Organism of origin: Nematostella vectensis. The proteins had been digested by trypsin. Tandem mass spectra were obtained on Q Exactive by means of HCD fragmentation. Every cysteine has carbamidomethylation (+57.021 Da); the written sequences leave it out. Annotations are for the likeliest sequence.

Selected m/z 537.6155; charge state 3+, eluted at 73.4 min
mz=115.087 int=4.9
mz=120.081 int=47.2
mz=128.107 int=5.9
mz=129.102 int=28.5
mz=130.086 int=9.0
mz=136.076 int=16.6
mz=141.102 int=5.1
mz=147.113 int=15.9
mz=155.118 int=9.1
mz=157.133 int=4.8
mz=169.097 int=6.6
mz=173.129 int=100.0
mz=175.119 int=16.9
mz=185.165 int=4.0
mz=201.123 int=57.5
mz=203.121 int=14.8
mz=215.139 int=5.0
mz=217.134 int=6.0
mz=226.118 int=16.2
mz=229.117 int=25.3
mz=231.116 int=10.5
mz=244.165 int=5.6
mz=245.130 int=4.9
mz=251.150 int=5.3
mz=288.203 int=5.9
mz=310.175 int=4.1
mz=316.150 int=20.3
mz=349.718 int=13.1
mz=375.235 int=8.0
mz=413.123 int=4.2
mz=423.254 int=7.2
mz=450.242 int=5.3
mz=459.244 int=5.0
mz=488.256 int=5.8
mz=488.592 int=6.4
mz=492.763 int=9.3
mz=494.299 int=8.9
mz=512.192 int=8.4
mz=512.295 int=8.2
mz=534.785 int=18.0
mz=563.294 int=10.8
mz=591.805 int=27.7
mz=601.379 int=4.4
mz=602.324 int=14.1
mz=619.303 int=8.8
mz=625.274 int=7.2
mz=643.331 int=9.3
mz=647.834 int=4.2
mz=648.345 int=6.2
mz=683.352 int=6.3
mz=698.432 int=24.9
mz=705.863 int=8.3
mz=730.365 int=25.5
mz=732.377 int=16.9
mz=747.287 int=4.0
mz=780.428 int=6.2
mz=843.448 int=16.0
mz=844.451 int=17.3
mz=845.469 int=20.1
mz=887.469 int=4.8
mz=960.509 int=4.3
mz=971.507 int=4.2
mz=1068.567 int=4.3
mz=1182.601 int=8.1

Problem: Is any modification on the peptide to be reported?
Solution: No reportable modification.

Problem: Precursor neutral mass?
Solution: The m/z less the proton mass (1.00728), all multiplied by 3, is 1609.825 Da.

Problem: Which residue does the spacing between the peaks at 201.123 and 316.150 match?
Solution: Gap of 115.027 observed, consistent with residue mass 115.027 for aspartate (D).

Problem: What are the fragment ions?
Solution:
* 175.119 = y1+ +R
* 288.203 = y2+ +I
* 375.235 = y3+ +S
* 512.295 = y4+ +H
* 643.331 = y5+ +M
* 730.365 = y6+ +S
* 843.448 = y7+ +L
* 971.507 = y8+ +Q
* 1068.567 = y9+ +P
* 534.785 = y9++
* 563.294 = y10++ +G
* 1182.601 = y11+ +G
* 591.805 = y11++
* 648.345 = y12++ +I
* 705.863 = y13++ +D
* 201.123 = b2+ +TV
* 316.150 = b3+ +D
* 173.129 = a2+
* 226.118 = int(PQ)
* 229.117 = int(DI)
* 844.451 = y7+ iso1

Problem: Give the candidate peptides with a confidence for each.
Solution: TVDIGGPQLSMHSIR - high

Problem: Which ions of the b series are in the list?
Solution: b2 and b3.

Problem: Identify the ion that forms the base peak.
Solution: m/z 173.129 is assigned as a2+, that is, the first 2 residues (TV), charge 1+, minus CO.

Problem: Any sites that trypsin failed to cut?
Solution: None were missed.